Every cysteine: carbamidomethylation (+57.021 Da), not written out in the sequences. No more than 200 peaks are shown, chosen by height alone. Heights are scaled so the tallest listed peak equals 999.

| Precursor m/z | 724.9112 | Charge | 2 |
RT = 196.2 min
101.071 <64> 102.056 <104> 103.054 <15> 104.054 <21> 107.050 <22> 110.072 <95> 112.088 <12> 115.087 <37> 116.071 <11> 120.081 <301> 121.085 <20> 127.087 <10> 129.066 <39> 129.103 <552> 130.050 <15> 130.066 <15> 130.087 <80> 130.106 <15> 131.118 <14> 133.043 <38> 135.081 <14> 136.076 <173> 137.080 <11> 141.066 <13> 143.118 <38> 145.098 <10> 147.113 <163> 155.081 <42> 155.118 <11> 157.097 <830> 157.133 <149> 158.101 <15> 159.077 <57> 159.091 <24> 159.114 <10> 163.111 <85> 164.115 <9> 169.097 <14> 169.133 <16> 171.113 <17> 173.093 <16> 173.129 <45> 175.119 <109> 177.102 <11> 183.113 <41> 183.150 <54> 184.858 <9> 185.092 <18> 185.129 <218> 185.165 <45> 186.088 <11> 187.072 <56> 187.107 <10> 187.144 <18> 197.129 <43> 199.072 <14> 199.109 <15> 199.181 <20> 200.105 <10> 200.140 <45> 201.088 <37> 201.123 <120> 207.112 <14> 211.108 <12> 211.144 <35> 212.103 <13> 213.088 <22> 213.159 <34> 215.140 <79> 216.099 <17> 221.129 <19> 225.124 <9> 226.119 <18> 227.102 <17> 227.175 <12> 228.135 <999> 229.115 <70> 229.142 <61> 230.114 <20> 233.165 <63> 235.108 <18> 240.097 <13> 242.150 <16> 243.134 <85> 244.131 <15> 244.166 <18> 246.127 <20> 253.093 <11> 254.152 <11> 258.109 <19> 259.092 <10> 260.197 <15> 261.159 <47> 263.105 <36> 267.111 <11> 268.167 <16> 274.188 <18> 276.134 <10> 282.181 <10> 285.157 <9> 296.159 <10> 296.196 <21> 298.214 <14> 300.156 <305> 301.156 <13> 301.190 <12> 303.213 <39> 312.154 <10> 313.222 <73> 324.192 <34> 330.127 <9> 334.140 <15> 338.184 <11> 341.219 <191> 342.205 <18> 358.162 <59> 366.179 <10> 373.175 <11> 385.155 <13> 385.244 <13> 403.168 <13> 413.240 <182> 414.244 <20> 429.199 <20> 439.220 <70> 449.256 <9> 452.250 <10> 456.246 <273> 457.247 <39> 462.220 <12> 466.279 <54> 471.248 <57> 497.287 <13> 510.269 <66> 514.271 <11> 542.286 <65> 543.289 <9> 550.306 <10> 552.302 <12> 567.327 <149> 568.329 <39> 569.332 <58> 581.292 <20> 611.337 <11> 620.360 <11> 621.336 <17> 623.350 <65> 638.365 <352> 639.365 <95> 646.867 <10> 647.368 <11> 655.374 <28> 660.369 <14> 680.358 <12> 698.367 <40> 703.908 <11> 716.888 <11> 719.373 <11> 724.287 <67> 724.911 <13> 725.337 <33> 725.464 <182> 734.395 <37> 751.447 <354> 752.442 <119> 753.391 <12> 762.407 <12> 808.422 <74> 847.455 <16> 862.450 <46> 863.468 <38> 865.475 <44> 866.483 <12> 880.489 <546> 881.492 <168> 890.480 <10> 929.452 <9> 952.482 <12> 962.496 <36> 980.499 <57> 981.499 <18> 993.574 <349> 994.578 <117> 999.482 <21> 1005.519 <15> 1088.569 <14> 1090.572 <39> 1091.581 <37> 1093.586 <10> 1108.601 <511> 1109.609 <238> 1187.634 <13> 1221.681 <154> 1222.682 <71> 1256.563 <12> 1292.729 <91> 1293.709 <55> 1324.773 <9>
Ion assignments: 102.06 imm. E; 112.09 imm. R-NH3; 129.10 a1; 130.09 y1-NH3; 136.08 imm. Y; 137.08 imm. Y iso1; 145.10 int AT-CO; 147.11 y1; 155.08 int AT-H2O; 157.10 b1; 157.13 int AL-CO; 158.10 b1 iso1; 173.09 int AT; 185.13 int AL; 200.14 a2; 215.14 int IE-CO; 225.12 int IE-H2O; 228.14 b2; 243.13 int IE; 303.21 y2; 313.22 a3; 341.22 b3; 342.21 int LDI; 358.16 int DIE; 413.24 int ALDI; 414.24 int ALDI iso1; 449.26 y3-NH3; 456.25 b4; 457.25 b4 iso1; 466.28 y3; 471.25 int LDIE; 497.29 y8++; 567.33 y4; 568.33 y4 iso1; 569.33 b5; 621.34 y5-NH3; 638.37 y5; 639.37 y5 iso1; 646.87 y11++; 647.37 y11++ iso1; 680.36 b6-H2O; 698.37 b6; 724.91 prec++; 751.45 y6; 863.47 y7-NH3; 880.49 y7; 881.49 y7 iso1; 993.57 y8; 994.58 y8 iso1; 1108.60 y9; 1109.61 y9 iso1; 1221.68 y10; 1222.68 y10 iso1; 1292.73 y11
Candidates:
- [Carbamyl]-LALDIEIATYRK (confident, 99%)
Modifications: carbamylation on the N-terminus | Calculated mass: 1447.8035 Da | Intensity explained: 64% | Bond coverage: 11 of 11 | Order not fixed by the main ion series: none
Another precursor seems to contribute: DALECLEQAEEIIQQEHSDKEEVR [z=4] - 175.12 y1; 187.07 b2; 274.19 y2; 300.16 b3; 429.20 b4; 660.37 y5; 999.48 y8

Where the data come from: Species sampled: Homo sapiens. The sample: material: cell line; strain: OVCAR3. Digestion was done with trypsin. Dissociation method: HCD.